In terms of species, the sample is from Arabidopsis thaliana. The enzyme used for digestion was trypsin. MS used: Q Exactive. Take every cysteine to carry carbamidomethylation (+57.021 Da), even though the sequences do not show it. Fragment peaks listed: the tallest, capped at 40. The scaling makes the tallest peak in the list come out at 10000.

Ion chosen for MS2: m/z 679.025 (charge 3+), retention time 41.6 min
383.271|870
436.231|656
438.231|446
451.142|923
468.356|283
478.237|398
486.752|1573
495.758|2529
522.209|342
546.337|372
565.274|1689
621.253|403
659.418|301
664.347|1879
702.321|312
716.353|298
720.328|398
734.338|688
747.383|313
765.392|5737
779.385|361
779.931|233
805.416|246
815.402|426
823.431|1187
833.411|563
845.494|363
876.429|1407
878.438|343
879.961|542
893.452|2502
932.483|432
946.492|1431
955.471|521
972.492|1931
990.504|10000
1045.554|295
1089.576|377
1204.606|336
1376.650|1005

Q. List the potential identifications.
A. IVIGLYGDDVPQTVENFR (0.99)

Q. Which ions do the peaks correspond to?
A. b4 = 383.27, y3 = 436.23, y8-H2O^2 = 486.75, y8^2 = 495.76, y4 = 565.27, b6 = 659.42, y5 = 664.35, y6-H2O = 747.38, y6 = 765.39, y7-NH3 = 876.43, y7 = 893.45, b9 = 946.49, y8-H2O = 972.49, y8 = 990.50, b10 = 1045.55, y9 = 1089.58, y10 = 1204.61, y12 = 1376.65

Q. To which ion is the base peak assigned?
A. Peak at m/z 990.504, assigned y8: the last 8 residues (PQTVENFR), charge 1+.

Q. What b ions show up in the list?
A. b4, b6, b9 and b10.

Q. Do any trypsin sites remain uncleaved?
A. Missed cleavages: none.